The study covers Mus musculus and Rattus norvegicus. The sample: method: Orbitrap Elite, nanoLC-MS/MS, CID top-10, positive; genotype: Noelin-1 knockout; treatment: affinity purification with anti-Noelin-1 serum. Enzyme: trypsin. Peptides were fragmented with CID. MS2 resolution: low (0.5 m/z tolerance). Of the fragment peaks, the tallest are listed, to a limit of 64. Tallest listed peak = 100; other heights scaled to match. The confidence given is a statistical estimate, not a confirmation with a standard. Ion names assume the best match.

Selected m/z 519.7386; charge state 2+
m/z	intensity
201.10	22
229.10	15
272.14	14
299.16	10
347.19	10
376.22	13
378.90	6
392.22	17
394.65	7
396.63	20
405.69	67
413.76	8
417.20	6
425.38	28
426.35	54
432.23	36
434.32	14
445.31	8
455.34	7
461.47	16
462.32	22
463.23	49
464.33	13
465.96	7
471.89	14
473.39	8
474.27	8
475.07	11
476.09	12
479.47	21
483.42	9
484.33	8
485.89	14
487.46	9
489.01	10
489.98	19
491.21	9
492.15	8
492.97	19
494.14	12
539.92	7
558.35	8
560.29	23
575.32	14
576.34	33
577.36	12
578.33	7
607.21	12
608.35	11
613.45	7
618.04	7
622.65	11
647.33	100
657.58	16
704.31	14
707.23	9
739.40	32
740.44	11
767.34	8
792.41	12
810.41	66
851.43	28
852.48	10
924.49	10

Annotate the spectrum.
y5: 647.33
y6 2+: 405.69
y6: 810.41
y3: 432.23
y4: 560.29
y7 2+: 462.32
a2: 201.10
b3: 392.22
b2: 229.10
y2: 272.14
b5: 607.21
y6-H2O: 792.41
b6: 767.34

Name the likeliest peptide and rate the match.
DLYSQC[Carbamidomethyl]PR
ID confidence: 0.99